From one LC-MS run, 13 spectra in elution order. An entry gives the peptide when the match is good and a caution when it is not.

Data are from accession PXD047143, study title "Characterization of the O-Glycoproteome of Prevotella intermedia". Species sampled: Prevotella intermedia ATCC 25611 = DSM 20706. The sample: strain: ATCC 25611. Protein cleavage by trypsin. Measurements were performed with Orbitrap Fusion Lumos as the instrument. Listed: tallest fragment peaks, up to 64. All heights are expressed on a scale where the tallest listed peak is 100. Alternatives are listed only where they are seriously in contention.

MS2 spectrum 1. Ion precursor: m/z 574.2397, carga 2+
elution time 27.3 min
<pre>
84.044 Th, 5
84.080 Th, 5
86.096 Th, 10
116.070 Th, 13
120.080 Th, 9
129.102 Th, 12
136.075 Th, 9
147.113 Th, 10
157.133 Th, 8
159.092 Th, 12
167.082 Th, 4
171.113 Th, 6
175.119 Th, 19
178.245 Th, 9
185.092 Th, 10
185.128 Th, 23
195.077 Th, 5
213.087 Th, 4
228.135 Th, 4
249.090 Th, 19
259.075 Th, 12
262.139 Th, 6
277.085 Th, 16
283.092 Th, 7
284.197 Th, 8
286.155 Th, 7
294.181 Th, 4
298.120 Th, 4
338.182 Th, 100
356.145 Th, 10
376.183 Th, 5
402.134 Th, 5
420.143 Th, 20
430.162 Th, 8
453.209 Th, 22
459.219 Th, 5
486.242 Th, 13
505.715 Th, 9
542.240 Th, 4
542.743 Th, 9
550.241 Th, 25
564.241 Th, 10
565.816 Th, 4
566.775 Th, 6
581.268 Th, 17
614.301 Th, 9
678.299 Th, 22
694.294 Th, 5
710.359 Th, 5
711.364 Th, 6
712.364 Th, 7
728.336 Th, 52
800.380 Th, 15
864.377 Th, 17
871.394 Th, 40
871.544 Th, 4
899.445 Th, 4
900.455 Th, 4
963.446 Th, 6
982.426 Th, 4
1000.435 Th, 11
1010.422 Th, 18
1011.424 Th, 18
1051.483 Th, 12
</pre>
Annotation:
84.044,E-H2O immonium
120.080,F immonium
136.075,Y immonium
175.119,y1
213.087,b2-CH4SO
249.090,a2
259.075,b2-H2O
277.085,b2
338.182,y2
356.145,b3-CH4SO
402.134,b3-H2O
420.143,b3
453.209,y3
542.240,precursor-CH4SO++
564.241,y4-NH3
581.268,y4
728.336,y5
871.394,y6
982.426,y7-H2O
1000.435,y7
Best hit: M(+15.99)EE(+14.02)FQDYR
Est. probability: 90%
PTMs: oxidation on M1 and methylation on E3 | Theoretical neutral mass: 1146.4652 Da | Intensity explained: 49% | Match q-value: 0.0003

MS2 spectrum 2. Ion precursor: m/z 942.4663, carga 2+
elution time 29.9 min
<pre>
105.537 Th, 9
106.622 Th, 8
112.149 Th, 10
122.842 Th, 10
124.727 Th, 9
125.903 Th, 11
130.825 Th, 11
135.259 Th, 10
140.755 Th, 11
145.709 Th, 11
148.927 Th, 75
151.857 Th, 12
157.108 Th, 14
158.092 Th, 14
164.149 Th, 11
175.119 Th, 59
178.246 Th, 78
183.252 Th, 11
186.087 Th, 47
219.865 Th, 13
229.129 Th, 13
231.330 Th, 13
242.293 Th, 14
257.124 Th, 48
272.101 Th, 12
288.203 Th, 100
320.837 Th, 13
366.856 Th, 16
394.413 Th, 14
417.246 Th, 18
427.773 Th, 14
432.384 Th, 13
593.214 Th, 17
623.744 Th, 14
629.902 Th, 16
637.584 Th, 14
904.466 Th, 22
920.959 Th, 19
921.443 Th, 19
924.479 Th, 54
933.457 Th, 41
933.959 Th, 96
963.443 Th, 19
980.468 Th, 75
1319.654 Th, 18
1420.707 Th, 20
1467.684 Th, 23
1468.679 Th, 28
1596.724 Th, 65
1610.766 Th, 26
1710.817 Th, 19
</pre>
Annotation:
157.108,y1-H2O
158.092,a2
175.119,y1
186.087,b2
229.129,a3
257.124,b3
288.203,y2
417.246,y3
904.466,b9
933.457,precursor-H2O++
933.959,precursor-NH3++
963.443,y8-NH3
980.468,y8
1319.654,y11-NH3
1467.684,b14
1468.679,b14 13C
1596.724,b15
1610.766,y14-NH3
Best hit: NAAFGSTVRP(+15.99)YSAEELR
Est. probability: 35%

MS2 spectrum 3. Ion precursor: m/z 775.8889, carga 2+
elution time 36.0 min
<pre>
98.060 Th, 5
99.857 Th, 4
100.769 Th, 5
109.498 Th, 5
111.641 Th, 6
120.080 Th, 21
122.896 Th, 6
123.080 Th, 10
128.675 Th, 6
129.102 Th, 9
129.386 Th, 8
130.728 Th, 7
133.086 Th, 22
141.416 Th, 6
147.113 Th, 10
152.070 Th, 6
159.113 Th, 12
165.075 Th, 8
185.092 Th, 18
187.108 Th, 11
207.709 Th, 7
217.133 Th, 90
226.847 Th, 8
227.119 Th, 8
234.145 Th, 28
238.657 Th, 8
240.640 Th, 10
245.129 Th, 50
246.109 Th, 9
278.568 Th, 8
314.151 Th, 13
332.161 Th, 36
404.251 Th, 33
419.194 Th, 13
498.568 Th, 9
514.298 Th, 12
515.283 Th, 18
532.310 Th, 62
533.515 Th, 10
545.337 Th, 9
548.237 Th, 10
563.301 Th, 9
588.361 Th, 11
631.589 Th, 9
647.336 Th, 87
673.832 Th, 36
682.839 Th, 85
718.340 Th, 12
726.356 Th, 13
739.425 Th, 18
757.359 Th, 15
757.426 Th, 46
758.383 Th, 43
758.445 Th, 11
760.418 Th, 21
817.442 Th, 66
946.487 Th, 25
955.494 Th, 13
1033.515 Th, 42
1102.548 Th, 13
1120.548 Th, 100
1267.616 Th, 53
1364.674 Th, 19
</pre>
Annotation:
120.080,F immonium
129.102,y1-H2O
147.113,y1
159.113,a2
185.092,SP internal
187.108,b2
217.133,PF-CO internal
234.145,y2
245.129,PF internal
314.151,SPF-H2O internal
332.161,SPF internal
404.251,y4
419.194,SPFS internal
514.298,y5-H2O
515.283,y5-NH3
532.310,y5
548.237,PFSSE internal
647.336,y6
673.832,y13-H2O++
682.839,y13++
726.356,y14++
760.418,y7
817.442,y8
946.487,y9
1033.515,y10
1102.548,y11-H2O
1120.548,y11
1267.616,y12
1364.674,y13
Best hit: VSPFSSEGIN(+0.98)QGLSK
Est. probability: 99%
PTMs: deamidation on N10 | Theoretical neutral mass: 1549.7624 Da | Intensity explained: 73% | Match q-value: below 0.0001

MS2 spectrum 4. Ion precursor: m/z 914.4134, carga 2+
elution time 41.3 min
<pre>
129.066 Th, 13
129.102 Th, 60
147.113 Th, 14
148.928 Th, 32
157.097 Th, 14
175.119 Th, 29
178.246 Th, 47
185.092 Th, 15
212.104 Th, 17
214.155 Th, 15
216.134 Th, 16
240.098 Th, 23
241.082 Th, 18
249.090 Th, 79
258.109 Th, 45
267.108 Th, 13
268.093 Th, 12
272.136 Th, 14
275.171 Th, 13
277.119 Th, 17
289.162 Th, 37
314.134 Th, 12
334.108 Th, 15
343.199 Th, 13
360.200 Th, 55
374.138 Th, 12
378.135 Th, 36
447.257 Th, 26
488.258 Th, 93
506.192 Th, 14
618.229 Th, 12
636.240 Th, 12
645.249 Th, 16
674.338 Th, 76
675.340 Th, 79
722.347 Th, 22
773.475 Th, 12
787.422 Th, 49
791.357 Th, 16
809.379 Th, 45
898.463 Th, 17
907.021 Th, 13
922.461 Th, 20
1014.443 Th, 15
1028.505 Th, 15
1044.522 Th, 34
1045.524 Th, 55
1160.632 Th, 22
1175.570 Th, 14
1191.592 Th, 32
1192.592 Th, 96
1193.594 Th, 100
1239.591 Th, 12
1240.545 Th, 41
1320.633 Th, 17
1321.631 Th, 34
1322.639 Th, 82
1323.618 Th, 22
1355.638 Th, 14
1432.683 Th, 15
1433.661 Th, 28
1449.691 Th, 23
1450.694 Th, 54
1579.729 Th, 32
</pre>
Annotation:
175.119,y1
185.092,b2-CH4SO
249.090,b2
272.136,y2-NH3
289.162,y2
314.134,b3-CH4SO
360.200,y3
378.135,b3
488.258,y4
506.192,b4
674.338,y5
675.340,y5 13C
787.422,y6
1044.522,y8
1045.524,y8 13C
1191.592,y9
1192.592,y9 13C
1193.594,y9 13C2
1320.633,y10
1321.631,y10 13C
1322.639,y10 13C2
Best hit: M(+15.99)TEQEFEQLWQANR selected as M+2
Est. probability: 99%
PTMs: oxidation on M1 | Theoretical neutral mass: 1824.8101 Da | Intensity explained: 53% | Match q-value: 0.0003

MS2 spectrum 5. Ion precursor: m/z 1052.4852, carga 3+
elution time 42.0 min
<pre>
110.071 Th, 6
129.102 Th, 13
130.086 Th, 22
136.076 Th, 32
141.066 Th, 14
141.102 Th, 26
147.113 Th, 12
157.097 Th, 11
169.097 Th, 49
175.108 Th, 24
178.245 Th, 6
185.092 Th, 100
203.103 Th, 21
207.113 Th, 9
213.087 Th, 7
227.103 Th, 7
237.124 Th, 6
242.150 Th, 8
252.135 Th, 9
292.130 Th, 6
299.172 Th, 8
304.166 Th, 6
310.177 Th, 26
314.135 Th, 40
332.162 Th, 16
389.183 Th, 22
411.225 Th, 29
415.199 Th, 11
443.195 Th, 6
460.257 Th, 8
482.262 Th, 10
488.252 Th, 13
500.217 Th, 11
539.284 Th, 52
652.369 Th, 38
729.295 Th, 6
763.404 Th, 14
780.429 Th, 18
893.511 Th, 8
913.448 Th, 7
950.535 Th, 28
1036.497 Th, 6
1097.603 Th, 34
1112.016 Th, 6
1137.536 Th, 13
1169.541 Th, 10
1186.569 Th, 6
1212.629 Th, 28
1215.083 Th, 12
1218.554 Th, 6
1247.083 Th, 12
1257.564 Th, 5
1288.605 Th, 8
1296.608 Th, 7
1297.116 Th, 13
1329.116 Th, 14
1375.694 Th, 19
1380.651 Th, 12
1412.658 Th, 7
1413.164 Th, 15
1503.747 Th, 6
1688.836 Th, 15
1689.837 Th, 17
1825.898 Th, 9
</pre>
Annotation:
110.071,H immonium
129.102,y1-H2O
130.086,y1-NH3
136.076,Y immonium
147.113,y1
169.097,b2-NH3
227.103,EP internal
242.150,LQ internal
292.130,QY internal
299.172,GLQ internal
310.177,y2
411.225,y3
482.262,y4
539.284,y5
652.369,y6
763.404,y7-NH3
780.429,y7
893.511,y8
913.448,y16++
950.535,y9
1097.603,y10
1112.016,y19++
1212.629,y11
1375.694,y12
1503.747,y13
1688.836,y15
1689.837,y15 13C
1825.898,y16
Best hit: KGEPGYN(+0.98)VSSYM(+15.99)HGQQYDFGLQLGATYK
Est. probability: 90%
PTMs: deamidation on N7 and oxidation on M12 | Theoretical neutral mass: 3154.4342 Da | Intensity explained: 50%

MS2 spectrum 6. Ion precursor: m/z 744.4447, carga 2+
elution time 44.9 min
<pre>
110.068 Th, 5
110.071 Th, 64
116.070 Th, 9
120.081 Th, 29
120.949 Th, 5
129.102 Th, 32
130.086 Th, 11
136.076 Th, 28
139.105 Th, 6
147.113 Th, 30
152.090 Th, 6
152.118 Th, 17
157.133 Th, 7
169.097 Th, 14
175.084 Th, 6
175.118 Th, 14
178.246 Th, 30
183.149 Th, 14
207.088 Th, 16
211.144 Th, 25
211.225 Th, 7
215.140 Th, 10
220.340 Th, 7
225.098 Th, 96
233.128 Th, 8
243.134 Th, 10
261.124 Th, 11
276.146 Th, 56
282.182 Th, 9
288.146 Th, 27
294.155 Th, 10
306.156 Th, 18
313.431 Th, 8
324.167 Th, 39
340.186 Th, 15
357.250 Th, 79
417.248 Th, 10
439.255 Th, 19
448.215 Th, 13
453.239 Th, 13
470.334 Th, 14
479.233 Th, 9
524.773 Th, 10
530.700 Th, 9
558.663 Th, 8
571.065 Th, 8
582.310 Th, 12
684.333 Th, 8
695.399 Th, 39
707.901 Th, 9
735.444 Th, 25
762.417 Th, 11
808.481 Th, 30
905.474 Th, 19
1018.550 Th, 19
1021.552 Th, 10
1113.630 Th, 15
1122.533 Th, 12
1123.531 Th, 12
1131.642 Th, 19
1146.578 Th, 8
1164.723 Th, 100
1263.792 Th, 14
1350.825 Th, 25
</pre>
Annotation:
110.071,H immonium
129.102,y1-H2O
130.086,y1-NH3
147.113,y1
183.149,PL-CO internal
207.088,b2-H2O
211.144,PL internal
215.140,LE-CO internal
225.098,b2
243.134,LE internal
306.156,b3-H2O
324.167,b3
340.186,PLE internal
357.250,y3
439.255,VPLE internal
453.239,b8++
470.334,y4
582.310,PLEVE(+14.02) internal
695.399,PLEVE(+14.02)L internal
735.444,precursor-H2O++
762.417,b7
905.474,b8
1018.550,b9
1113.630,b10-H2O
1131.642,b10
1164.723,y10
1263.792,y11
1350.825,y12
Best hit: HSVPLEVE(+14.02)LLPLK
Est. probability: 80%
Runners-up: HSVPLE(+14.02)VELLPLK (5%)
Localization is not certain.

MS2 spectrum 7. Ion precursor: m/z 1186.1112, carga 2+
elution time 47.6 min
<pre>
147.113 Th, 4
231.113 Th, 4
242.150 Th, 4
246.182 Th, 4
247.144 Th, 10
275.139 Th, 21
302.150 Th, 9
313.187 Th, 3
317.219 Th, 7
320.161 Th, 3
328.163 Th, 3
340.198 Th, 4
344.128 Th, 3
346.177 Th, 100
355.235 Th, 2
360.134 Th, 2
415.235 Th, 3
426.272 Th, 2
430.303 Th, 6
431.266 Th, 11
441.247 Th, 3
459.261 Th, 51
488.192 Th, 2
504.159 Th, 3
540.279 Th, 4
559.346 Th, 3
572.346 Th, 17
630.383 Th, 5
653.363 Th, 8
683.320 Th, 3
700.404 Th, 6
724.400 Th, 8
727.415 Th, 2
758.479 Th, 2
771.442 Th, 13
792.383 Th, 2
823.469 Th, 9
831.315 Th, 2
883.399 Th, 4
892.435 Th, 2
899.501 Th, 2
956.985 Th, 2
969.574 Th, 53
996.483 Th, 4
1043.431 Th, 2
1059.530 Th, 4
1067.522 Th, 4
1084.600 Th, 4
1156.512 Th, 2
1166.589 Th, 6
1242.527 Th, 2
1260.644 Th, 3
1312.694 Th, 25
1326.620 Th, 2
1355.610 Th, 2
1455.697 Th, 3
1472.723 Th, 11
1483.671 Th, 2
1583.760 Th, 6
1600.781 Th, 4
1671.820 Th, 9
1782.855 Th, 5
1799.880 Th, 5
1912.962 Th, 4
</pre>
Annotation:
147.113,y1
242.150,IQ internal
246.182,y2
247.144,a2
275.139,b2
313.187,IQA internal
317.219,y3
328.163,b3-H2O
340.198,PNK internal
344.128,PMD internal
346.177,b3
355.235,IIQ internal
360.134,AQC(+57.02) internal
426.272,AIIQ internal
430.303,y4
431.266,a4
441.247,b4-H2O
459.261,b4
488.192,QAQC(+57.02) internal
504.159,C(+57.02)PMD internal
540.279,PNKAE internal
559.346,y5
572.346,b5
630.383,y6
653.363,PNKAEI internal
683.320,PMDPNK internal
700.404,b6
758.479,y7
771.442,b7
792.383,y14-NH3++
899.501,b8
956.985,y17++
969.574,y9
1059.530,b9
1084.600,y10
1312.694,y12
1455.697,y13-NH3
1472.723,y13
1583.760,y14-NH3
1600.781,y14
1671.820,y15
1782.855,y16-NH3
1799.880,y16
1912.962,y17
Best hit: (+26.02)-TFAIIQAQC(+57.02)PMDPNKAEIAVK
Est. probability: 90%
PTMs: an acetaldehyde adduct on the N-terminus and carbamidomethylation on C9 | Theoretical neutral mass: 2370.2076 Da | Intensity explained: 86% | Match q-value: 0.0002

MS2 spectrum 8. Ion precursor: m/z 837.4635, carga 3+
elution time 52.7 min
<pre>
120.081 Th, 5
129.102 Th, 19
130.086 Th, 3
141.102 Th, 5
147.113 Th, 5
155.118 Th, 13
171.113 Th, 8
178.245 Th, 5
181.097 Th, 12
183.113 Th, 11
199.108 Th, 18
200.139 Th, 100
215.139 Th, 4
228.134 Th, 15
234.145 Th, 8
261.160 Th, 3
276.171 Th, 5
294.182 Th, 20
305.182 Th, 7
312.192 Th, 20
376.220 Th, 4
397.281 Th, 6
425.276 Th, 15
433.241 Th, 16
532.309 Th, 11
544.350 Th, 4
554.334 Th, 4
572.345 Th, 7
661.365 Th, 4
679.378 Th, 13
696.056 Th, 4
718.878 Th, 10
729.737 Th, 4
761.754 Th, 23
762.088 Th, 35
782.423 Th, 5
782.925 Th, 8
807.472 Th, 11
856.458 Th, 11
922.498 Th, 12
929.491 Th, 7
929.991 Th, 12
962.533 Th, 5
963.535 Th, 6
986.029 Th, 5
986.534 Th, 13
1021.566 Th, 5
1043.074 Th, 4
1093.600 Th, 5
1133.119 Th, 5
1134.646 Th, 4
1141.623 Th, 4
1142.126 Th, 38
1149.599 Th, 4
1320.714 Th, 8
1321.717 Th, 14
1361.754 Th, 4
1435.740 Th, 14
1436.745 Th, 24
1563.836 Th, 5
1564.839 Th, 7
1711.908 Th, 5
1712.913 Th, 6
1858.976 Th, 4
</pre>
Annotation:
120.081,F immonium
129.102,y1-H2O
130.086,y1-NH3
147.113,y1
200.139,a2
228.134,b2
234.145,y2
294.182,IPT-H2O internal
305.182,y3
312.192,IPT internal
376.220,y4
425.276,IPTI internal
433.241,y5
532.309,y6
572.345,PTILF internal
661.365,y7-H2O
679.378,y7
782.423,y15++
782.925,y15++ 13C
807.472,y8
922.498,y9
929.491,y17++
929.991,y17++ 13C
986.029,y18++
986.534,y18++ 13C
1021.566,y10
1133.119,y21-NH3++
1134.646,y11
1141.623,y21++
1142.126,y21++ 13C
1320.714,y13
1321.717,y13 13C
1435.740,y14
1436.745,y14 13C
1563.836,y15
1564.839,y15 13C
Best hit: NIPTILFFKN(+0.98)GELVDKFVGAASK selected as M+1
Est. probability: 90%
PTMs: deamidation on N10 | Theoretical neutral mass: 2508.3628 Da | Intensity explained: 67% | Species: Prevotella intermedia

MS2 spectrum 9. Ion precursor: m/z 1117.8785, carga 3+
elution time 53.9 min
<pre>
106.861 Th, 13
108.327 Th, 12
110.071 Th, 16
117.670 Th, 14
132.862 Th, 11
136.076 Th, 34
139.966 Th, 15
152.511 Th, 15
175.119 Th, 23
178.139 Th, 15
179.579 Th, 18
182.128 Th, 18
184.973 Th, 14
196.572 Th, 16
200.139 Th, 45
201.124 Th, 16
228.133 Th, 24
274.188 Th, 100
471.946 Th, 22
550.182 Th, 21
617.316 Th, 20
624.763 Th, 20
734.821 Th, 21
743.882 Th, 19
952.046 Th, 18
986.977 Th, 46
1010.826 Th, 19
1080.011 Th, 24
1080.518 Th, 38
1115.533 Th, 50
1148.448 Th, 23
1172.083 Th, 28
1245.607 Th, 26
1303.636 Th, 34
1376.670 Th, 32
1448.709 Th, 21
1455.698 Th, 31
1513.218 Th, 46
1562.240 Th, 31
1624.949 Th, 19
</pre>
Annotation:
175.119,y1
200.139,a2
201.124,SI internal
228.133,b2
274.188,y2
743.882,y13++
986.977,y18++
1080.011,y19++
1080.518,y19++ 13C
1115.533,y20++
1172.083,y21++
1245.607,y22++
1562.240,y28++
Best hit: QVVDGTFNFLAWGTQEAGESIRPWQSGDVR selected as M+1
Est. probability: 45%
Runners-up: QVVDGTFN(+0.98)FLAWGTQEAGESIRPWQSGDVR (40%)
Either deamidation, or the instrument picked a heavier isotope.

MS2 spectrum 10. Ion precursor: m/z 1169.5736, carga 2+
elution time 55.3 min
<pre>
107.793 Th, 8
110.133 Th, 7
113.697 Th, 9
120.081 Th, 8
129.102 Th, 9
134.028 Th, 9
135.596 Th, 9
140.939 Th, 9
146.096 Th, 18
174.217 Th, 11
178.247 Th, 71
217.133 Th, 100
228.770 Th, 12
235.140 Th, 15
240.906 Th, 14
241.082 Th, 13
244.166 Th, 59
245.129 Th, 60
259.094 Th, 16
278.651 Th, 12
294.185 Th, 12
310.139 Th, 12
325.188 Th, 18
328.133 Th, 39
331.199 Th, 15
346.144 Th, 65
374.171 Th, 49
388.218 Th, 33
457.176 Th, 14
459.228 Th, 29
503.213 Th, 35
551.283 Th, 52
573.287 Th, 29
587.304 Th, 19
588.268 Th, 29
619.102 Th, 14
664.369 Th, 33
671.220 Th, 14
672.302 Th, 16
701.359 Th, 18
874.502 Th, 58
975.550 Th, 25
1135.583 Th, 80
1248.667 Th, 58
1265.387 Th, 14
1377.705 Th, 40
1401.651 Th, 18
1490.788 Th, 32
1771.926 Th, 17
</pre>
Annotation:
120.081,F immonium
129.102,y1-H2O
217.133,a2
241.082,EE-H2O internal
244.166,y2
245.129,b2
259.094,EE internal
328.133,PTM(+15.99)-H2O internal
331.199,y3
346.144,PTM(+15.99) internal
374.171,b3
388.218,y4
459.228,PTM(+15.99)L internal
503.213,b4
551.283,y5
588.268,PTM(+15.99)LE internal
664.369,y6
701.359,PTM(+15.99)LEL internal
874.502,y8
975.550,y9
1135.583,y10
1248.667,y11
1377.705,y12
1490.788,y13
1771.926,y16-CH4SO
Best hit: (+26.02)-AFEEPTM(+15.99)LELC(+57.02)TPIIYGSPK
Est. probability: 85%
PTMs: an acetaldehyde adduct on the N-terminus, oxidation on M7 and carbamidomethylation on C11 | Theoretical neutral mass: 2337.1273 Da | Intensity explained: 72% | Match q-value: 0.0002

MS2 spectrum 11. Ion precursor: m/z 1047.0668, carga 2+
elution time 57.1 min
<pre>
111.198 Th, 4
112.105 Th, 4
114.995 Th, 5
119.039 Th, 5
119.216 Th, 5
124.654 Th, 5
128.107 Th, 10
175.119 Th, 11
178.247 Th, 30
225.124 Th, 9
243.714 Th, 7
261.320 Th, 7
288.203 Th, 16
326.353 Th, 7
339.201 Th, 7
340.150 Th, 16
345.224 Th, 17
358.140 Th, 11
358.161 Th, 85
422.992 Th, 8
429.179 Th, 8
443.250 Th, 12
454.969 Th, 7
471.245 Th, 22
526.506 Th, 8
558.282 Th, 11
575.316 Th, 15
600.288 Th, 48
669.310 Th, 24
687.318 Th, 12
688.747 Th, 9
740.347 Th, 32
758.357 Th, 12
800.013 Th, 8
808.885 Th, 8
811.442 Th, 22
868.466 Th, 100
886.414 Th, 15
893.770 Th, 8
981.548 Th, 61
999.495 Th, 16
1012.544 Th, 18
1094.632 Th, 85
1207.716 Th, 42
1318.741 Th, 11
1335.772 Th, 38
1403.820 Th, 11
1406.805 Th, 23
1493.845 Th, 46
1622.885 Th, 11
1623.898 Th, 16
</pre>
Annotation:
128.107,a1
175.119,y1
225.124,b2-H2O
288.203,y2
340.150,b3-H2O
345.224,y3
358.161,b3
443.250,a4
471.245,b4
575.316,y5
600.288,b5
669.310,b6-H2O
687.318,b6
740.347,b7-H2O
758.357,b7
811.442,y7
868.466,y8
886.414,b8
981.548,y9
999.495,b9
1094.632,y10
1207.716,y11
1318.741,y12-NH3
1335.772,y12
1406.805,y13
1493.845,y14
1622.885,y15
1623.898,y15 13C
Best hit: (+42.01)-ISDLESAQIIIGHVTEGLR
Est. probability: 90%
PTMs: acetylation on the N-terminus | Theoretical neutral mass: 2092.1164 Da | Intensity explained: 81% | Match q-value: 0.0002

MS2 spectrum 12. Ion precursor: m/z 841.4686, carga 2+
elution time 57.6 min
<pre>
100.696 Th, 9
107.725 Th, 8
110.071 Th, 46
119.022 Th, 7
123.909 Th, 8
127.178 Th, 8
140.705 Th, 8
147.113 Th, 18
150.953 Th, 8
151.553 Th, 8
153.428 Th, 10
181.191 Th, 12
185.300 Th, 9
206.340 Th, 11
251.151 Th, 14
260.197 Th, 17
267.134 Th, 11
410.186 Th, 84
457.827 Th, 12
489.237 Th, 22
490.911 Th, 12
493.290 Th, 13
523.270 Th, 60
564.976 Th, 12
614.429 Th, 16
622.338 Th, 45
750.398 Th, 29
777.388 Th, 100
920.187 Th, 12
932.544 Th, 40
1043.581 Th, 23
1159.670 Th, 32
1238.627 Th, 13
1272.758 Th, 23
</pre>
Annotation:
110.071,H immonium
147.113,y1
251.151,IH internal
260.197,y2
410.186,b3
489.237,PYID internal
523.270,b4
622.338,b5
750.398,b6
932.544,y8
1043.581,y9-NH3
1159.670,y10
1238.627,b10
1272.758,y11
Best hit: (+27.99)-MIHLVQPYIDIALK
Est. probability: 85%
PTMs: formylation on the N-terminus | Theoretical neutral mass: 1680.9273 Da | Intensity explained: 61% | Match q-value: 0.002

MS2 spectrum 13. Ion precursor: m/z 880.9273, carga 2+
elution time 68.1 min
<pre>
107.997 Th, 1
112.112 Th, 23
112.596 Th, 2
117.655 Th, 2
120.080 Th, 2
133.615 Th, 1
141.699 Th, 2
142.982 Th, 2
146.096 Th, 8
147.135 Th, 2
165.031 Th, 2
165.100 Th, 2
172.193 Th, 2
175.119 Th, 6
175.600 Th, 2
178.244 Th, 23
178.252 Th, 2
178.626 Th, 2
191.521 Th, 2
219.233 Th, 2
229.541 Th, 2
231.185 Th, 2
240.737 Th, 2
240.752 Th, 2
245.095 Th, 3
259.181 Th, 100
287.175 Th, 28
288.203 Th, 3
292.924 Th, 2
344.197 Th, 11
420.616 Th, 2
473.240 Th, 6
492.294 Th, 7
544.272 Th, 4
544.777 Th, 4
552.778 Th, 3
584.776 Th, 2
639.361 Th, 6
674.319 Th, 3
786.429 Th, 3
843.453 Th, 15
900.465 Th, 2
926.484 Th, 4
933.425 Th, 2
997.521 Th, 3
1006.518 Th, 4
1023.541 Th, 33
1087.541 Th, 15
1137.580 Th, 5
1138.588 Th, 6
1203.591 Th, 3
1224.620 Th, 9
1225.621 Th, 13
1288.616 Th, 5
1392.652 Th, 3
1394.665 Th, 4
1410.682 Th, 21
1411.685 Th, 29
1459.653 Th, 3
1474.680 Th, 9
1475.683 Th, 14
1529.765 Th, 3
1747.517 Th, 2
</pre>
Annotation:
120.080,F immonium
146.096,a1
175.119,y1
245.095,PM(+15.99) internal
259.181,a2
287.175,b2
288.203,y2
344.197,b3
473.240,b4
492.294,y4
544.272,y9++
544.777,y9++ 13C
639.361,y5
674.319,b6
786.429,y6
843.453,y7
926.484,y8-CH4SO
1023.541,y9-CH4SO
1087.541,y9
1137.580,y10-CH4SO
1138.588,y10-CH4SO 13C
1224.620,y11-CH4SO
1225.621,y11-CH4SO 13C
1288.616,y11
1410.682,y13-CH4SO
1411.685,y13-CH4SO 13C
1474.680,y13
1475.683,y13 13C
Best hit: (+26.02)-FIGESNPM(+15.99)GFFGFIR
Est. probability: 85%
PTMs: an acetaldehyde adduct on the N-terminus and oxidation on M8 | Theoretical neutral mass: 1759.8392 Da | Intensity explained: 76% | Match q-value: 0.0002